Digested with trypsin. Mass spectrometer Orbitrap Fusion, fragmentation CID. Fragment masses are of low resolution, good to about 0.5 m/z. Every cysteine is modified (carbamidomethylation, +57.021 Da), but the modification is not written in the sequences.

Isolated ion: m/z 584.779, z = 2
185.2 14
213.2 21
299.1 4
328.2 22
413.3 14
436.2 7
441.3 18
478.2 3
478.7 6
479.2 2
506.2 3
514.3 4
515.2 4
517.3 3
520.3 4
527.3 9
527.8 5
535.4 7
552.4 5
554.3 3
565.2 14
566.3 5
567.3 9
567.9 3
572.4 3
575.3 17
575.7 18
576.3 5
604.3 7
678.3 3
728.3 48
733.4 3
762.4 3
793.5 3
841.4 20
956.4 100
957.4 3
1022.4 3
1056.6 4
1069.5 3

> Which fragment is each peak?
y3 = 436.2, y4 = 565.2, y5 = 728.3, y6 = 841.4, y7 = 956.4, y7++ = 478.7, y8 = 1069.5, y8++ = 535.4, b2 = 213.2, b3 = 328.2, b4 = 441.3, b5 = 604.3, b6 = 733.4, b8 = 1022.4, a2 = 185.2, a4 = 413.3, precursor-H2O++ = 575.7, y4 iso1 = 566.3, y7 iso1 = 957.4

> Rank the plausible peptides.
VLDIYECEK
Reliability: 99%

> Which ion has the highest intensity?
What appears at m/z 956.4 is y7, namely the last 7 residues (DIYECEK), charge 1+.